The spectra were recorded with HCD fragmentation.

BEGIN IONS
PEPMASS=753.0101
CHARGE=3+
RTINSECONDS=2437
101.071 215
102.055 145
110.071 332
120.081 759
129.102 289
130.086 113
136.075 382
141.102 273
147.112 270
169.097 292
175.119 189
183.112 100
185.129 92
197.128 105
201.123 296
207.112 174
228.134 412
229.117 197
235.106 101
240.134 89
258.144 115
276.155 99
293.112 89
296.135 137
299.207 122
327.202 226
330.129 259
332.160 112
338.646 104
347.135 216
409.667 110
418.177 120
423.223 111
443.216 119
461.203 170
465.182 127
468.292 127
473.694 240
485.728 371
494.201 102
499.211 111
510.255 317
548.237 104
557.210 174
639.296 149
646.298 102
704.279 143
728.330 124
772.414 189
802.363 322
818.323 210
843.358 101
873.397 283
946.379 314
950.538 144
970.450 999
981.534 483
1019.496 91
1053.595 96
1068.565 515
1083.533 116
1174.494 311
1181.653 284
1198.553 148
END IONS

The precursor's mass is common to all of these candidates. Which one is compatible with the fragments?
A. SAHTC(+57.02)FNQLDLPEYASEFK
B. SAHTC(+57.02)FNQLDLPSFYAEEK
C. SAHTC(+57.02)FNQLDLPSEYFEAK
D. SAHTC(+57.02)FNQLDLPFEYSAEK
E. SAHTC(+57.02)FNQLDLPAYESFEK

E, peptide SAHTC(+57.02)FNQLDLPAYESFEK. In terms of matched b and y ions, the counts are 16 for A, 16 for B, 14 for C, 15 for D and 20 for E.

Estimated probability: 0.99
Ions assigned: 101.071 (imm(Q)), 102.055 (imm(E)), 110.071 (imm(H)), 120.081 (imm(F)), 129.102 (y_1-H2O), 130.086 (y_1-NH3), 136.075 (imm(Y)), 141.102 (internal PA-CO), 147.112 (y_1), 169.097 (internal PA), 201.123 (internal LD-CO), 207.112 (internal AY-CO), 229.117 (internal LD), 235.106 (internal AY), 258.144 (y_2-H2O), 276.155 (y_2), 293.112 (internal YE), 296.135 (b_3), 332.160 (internal PAY), 409.667 (b_7 2+), 423.223 (y_3), 461.203 (internal PAYE), 465.182 (b_8-NH3 2+), 473.694 (b_8 2+), 485.728 (y_8 2+), 510.255 (y_4), 548.237 (internal PAYES), 557.210 (b_5), 639.296 (y_5), 704.279 (b_6), 728.330 (b_13 2+), 802.363 (y_6), 818.323 (b_7), 873.397 (y_7), 946.379 (b_8), 970.450 (y_8), 1083.533 (y_9), 1174.494 (b_10), 1198.553 (y_10)